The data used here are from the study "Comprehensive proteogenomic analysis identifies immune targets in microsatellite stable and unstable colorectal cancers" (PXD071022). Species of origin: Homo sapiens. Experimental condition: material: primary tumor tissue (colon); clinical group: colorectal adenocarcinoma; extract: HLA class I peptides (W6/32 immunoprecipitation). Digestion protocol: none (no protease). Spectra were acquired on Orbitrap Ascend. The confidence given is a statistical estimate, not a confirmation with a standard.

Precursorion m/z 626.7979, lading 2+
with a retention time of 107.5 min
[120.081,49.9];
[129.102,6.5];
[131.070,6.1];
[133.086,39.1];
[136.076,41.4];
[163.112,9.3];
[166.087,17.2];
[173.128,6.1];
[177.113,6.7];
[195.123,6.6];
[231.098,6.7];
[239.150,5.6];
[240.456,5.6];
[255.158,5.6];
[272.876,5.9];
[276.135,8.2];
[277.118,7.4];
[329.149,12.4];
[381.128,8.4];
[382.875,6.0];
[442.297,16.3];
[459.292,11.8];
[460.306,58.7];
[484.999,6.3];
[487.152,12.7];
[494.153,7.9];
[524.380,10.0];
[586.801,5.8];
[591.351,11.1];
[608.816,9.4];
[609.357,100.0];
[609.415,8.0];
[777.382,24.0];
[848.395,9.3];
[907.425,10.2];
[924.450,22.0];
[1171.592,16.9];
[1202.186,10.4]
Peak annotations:
166.087	y1 +F
329.149	y2 +Y
777.382	b6
924.450	b7 +F
907.425	b7-NH3
120.081	imm. F
136.076	imm. Y
Matches:
* KEYENIFYF, 90%
Mods: none
Bonds covered: 3 of 8
From protein: Zinc finger protein 606 (ZNF606, Q8WXB4)
Order not fixed by the main ion series: K1-I6